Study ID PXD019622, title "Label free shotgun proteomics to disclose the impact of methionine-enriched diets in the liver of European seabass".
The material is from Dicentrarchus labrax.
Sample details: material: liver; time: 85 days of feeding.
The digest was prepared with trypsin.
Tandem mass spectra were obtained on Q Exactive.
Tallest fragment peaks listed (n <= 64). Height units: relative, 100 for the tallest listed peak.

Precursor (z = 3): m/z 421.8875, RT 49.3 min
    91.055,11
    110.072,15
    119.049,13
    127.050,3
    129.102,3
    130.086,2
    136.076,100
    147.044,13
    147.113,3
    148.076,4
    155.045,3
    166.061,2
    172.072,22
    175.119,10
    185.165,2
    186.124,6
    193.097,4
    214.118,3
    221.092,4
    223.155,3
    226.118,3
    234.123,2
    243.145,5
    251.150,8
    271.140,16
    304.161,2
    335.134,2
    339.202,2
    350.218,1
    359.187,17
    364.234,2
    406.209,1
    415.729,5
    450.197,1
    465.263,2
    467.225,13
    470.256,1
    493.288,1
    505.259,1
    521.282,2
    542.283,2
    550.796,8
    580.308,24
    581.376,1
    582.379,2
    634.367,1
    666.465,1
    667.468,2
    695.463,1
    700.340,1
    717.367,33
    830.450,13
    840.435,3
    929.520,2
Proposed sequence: YGNVIHLYER, confident
Modifications: none; Monoisotopic mass: 1262.6408 Da; Share of listed intensity explained: 78%; Bonds covered: 9 of 9; Source protein: Pyruvate carboxylase (LOC127379184, A0A8C4HME9); Neutral mass: 1262.641 Da
Fragment annotation:
| m/z | ion |
|---|---|
| 136.076 | Imm-Y |
| 717.367 | y5 |
| 580.308 | y4 |
| 172.072 | internal GN |
| 359.187 | y5++ |
| 271.140 | internal GNV |
| 110.072 | Imm-H |
| 467.225 | y3 |
| 830.450 | y6 |
| 175.119 | y1 |
| 550.796 | y9++ |
| 251.150 | internal IH |
| 186.124 | internal NV-CO |
| 415.729 | y6++ |
| 221.092 | b2 |
| 193.097 | a2 |
| 214.118 | internal NV |
| 223.155 | internal IH-CO |
| 304.161 | y2 |
| 542.283 | y9-NH3++ |
| 929.520 | y7 |
| 335.134 | b3 |
| 465.263 | y7++ |
| 364.234 | internal IHL |
| 700.340 | y5-NH3 |
| 350.218 | internal VIH |
| 450.197 | y3-NH3 |